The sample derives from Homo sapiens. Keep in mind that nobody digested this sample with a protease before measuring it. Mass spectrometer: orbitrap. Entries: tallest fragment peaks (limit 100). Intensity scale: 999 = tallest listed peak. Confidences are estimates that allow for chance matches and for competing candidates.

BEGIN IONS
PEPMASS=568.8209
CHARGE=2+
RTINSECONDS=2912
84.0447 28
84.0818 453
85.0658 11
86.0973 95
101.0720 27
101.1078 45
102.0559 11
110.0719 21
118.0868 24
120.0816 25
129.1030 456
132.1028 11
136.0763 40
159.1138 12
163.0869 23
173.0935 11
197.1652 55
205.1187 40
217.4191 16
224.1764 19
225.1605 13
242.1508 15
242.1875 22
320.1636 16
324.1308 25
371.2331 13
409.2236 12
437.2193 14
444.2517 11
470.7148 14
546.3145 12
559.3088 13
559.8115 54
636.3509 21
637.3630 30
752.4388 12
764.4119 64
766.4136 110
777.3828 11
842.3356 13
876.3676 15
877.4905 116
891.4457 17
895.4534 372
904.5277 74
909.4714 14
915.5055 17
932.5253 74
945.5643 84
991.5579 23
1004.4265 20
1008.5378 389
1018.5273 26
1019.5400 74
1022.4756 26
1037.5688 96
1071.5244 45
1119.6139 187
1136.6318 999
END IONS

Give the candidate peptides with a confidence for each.
KLEERLYSV
Match confidence: firm

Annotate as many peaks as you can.
84.04 (imm. E-H2O), 84.08 (imm. K-NH3), 86.10 (imm. L/I), 101.11 (a1), 102.06 (imm. E), 118.09 (y1), 136.08 (imm. Y), 205.12 (y2), 224.18 (b2-H2O), 225.16 (b2-NH3), 242.19 (b2), 371.23 (b3), 559.81 (prec-H2O(2+)), 637.36 (y5), 752.44 (b6-NH3), 766.41 (y6), 895.45 (y7), 904.53 (a7), 915.51 (b7-NH3), 932.53 (b7), 1008.54 (y8), 1136.63 (prec)

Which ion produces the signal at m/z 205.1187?
The peak at m/z 205.1187 comes from y2, that is, the last 2 residues (SV), charge 1+.

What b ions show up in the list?
b2, b3 and b7.

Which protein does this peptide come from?
Zinc finger TRAF-type-containing protein 1 (ZFTRAF1, P0DTL6), residues 100 to 108.

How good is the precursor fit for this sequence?
Since the calculated m/z is 568.8191, the error works out to +3.1 ppm.